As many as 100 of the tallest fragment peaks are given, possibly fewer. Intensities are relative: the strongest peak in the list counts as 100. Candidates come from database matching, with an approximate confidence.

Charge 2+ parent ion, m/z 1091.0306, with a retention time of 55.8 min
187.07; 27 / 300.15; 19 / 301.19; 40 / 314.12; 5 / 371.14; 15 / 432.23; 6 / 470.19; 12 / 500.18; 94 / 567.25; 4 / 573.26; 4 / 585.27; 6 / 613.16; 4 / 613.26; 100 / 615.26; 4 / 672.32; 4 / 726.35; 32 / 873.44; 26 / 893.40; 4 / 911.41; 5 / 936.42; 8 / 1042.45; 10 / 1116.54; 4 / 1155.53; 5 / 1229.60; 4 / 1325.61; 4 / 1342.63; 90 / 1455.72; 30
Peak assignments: y(3) +PGK = 301.19 | y(4) +M = 432.23 | y(9) = 873.44 | y(11) +NE = 1116.54 | y(13) +PE = 1342.63 | y(14) +L = 1455.72 | b(3) +C(+39.99)GL = 314.12 | b(4) +G = 371.14 | b(5) +E = 500.18 | b(6) +L = 613.26 | b(7) +I = 726.35 | y(13)-NH3 = 1325.61 | a(6) = 585.27 | GE internal = 187.07 | LGE internal = 300.15 | PENE internal = 470.19 | PGSSIM internal = 573.26
Peptide call: C(+39.99)GLGELILPENEPGSSIMPGK (confidence 0.70)
Precursor neutral mass: 2180.047 Da

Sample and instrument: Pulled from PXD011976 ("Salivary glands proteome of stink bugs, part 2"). This one is from Nezara viridula. The sample: material: salivary glands; sex and stage: mature female; extract: soluble protein extract, trypsin digest. Protein digestion was performed with trypsin. The measurements were made on Q Exactive Plus.